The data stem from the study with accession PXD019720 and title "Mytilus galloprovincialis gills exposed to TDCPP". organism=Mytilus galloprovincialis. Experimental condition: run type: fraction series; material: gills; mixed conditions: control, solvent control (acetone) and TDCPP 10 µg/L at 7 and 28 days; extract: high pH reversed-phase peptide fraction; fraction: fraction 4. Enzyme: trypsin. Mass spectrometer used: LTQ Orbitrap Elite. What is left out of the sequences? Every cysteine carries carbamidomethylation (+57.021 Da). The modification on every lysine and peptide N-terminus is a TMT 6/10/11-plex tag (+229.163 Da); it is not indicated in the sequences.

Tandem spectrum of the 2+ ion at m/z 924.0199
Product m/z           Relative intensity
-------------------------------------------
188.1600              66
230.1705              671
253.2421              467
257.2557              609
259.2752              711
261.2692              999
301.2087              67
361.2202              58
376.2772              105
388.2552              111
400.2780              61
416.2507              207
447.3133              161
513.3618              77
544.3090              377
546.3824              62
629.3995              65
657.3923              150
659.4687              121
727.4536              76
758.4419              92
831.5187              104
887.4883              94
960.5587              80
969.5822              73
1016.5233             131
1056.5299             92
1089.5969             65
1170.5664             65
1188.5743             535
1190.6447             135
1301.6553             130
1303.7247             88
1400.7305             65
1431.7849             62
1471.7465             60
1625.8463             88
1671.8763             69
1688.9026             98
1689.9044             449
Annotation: 230.17 = cleaved tag, 376.28 = y1, 388.26 = a1, 416.25 = b1, 447.31 = y2, 544.31 = b2, 546.38 = y3, 629.40 = a3, 657.39 = b3, 659.47 = y4, 758.44 = b4, 831.52 = y6, 887.49 = b5, 960.56 = y7, 1016.52 = b6, 1056.53 = b7-NH3, 1089.60 = y8, 1170.57 = b8-H2O, 1188.57 = b8, 1190.64 = y9, 1301.66 = b9, 1303.72 = y10, 1400.73 = b10, 1431.78 = y11, 1471.75 = b11
Sequence: WQLTEEGDIVAK
Estimated probability: 0.99
Molecular formula: C78[13C]8H137N17[15N]2O25 | Calculated mass: 1846.0242 Da | Error: +0.6 ppm | Share of listed intensity explained: 49% | Bond coverage: 10 of 11 | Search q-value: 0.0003 | Taxon: Mytilus galloprovincialis | Neutral mass: 1846.025 Da